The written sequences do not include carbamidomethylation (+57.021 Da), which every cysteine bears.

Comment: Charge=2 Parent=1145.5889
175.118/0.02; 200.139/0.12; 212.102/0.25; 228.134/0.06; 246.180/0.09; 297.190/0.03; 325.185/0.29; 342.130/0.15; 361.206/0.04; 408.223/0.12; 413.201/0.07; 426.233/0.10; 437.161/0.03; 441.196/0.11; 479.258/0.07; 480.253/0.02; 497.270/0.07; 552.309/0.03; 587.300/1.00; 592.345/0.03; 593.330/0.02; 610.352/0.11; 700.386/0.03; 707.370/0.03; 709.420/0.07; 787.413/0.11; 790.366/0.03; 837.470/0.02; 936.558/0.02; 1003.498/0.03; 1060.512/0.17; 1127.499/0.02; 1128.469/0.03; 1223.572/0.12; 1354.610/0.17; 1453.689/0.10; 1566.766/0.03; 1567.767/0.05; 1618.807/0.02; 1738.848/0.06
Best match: NLPNLTALVMYGTDSIPEDVK
Confidence: almost certain, 99%
Modified residues: none
Monoisotopic mass: 2289.1562 Da
Precursor mass error: +3.1 ppm
Backbone bonds with an ion: 14 of 20
Taxon: Phaeodactylum tricornutum
Fragment ions: 587.300 (y5), 325.185 (b3), 212.102 (int PN), 1060.512 (y10), 1354.610 (y12), 342.130 (int PED), 1223.572 (y11), 200.139 (a2), 610.352 (int PNLTAL), 441.196 (int PEDV), 787.413 (y7), 426.233 (int PNLT), 1453.689 (y13), 246.180 (y2), 413.201 (int DSIP), 497.270 (int PNLTA), 1738.848 (y16), 228.134 (b2), 1567.767 (y14 M+1), 361.206 (y3), 297.190 (a3), 1566.766 (y14), 700.386 (y6), 1003.498 (y9), 552.309 (b5), 707.370 (b7-NH3), 936.558 (b9), 837.470 (b8)

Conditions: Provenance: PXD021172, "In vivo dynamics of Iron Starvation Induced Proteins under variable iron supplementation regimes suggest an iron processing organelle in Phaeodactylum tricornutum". The sample derives from Phaeodactylum tricornutum. Sample conditions: material: cells. The protease here was trypsin. For these measurements the instrument was Q Exactive Plus.